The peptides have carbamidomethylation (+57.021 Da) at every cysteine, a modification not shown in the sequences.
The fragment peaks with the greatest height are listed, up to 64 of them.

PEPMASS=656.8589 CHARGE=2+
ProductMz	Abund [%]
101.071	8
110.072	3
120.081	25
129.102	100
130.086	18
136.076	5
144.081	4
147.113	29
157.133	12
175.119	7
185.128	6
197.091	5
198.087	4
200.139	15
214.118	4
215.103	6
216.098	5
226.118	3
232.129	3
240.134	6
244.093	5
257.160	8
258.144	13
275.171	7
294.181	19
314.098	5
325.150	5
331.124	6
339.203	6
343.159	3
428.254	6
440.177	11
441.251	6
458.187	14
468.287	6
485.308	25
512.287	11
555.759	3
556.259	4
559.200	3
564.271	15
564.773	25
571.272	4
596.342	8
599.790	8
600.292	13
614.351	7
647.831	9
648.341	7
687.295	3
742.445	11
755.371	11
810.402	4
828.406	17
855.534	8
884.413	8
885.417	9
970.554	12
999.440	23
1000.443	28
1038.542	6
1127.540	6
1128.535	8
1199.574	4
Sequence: [Formyl]-VSQDLKEPLQK
Confidence in the match: 80%
Alternative assignments: VS[Formyl]QDLKEPLQK (confidence 10%)
Too few site-determining ions to place the modification firmly.
Taxon: Mus musculus; Observed mass: 1311.703 Da
Peak identities (top candidate): Imm-Q at 101.071; y1-H2O at 129.102; y1-NH3 at 130.086; y1 at 147.113; b2-H2O at 197.091; b2 at 215.103; y2-H2O at 257.160; y2-NH3 at 258.144; y2 at 275.171; b3-H2O at 325.150; SQD internal at 331.124; PLQ internal at 339.203; b3 at 343.159; b4-H2O at 440.177; b4 at 458.187; y4-NH3 at 468.287; y4 at 485.308; b5 at 571.272; y5-H2O at 596.342; y5 at 614.351; parent-NH3^2+ at 648.341; y6 at 742.445; b7-H2O at 810.402; b7 at 828.406; y7 at 855.534; y8 at 970.554; b9 at 1038.542

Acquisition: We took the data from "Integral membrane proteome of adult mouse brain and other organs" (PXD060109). The sample comes from Mus musculus. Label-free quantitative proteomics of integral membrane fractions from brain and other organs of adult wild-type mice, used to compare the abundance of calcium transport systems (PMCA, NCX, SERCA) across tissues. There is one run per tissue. Recorded for this sample: genotype: wild type; material: heart; extract: integral membrane fraction (carbonate-extracted); time: adult. The proteins had been digested by trypsin.